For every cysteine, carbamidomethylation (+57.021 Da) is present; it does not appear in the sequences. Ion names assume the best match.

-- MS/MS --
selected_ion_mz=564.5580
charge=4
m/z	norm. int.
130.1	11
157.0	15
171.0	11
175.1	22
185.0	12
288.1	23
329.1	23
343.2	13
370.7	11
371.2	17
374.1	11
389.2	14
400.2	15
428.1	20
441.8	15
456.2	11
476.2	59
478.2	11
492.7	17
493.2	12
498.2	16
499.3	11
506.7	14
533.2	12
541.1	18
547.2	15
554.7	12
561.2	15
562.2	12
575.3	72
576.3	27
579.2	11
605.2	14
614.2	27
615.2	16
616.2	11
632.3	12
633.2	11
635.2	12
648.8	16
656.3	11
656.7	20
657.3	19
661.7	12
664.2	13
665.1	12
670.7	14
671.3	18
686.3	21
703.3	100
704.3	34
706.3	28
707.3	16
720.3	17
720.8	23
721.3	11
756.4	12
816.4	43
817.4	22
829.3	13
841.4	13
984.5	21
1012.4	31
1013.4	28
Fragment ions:
y6 703.3
y5 575.3
y4 476.2
y7 816.4
y6 M+1 704.3
b10 1012.4
y5 M+1 576.3
b5 614.2
b15²⁺ 720.8
y2 or y5²⁺ 288.1
y7 M+1 817.4
y1 175.1
y6-NH3 686.3
b20²⁺ or a10 984.5
b6 671.3
b3 or y3-H2O 371.2
y1-H2O 157.0
b14²⁺ 670.7
b10²⁺ 506.7
y3 389.2
a3 343.2
ID: RVDKN[+0.9840]GGNGIPSSGVIQVSTIR (probable); alternatively RVDKNGGN[+0.9840]GIPSSGVIQVSTIR (unlikely)
Too few site-determining ions to place the modification firmly.
Modifications: deamidation on N5
Chemical formula: C94H163N31O33
Precursor mass error: -0.0 ppm
Cleavages seen: 10 of 21
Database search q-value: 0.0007
Protein match: Probable transcriptional regulator ycf27 (Tery_0954, Q117I0)
Taxon: Trichodesmium erythraeum

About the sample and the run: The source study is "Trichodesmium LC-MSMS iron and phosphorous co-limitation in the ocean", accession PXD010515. The sample originates from Trichodesmium erythraeum IMS101. Experimental condition: strain: IMS101. Peptides were produced with trypsin as the protease. Acquisition was done on Orbitrap Fusion. MS2 resolution: low (0.5 m/z tolerance).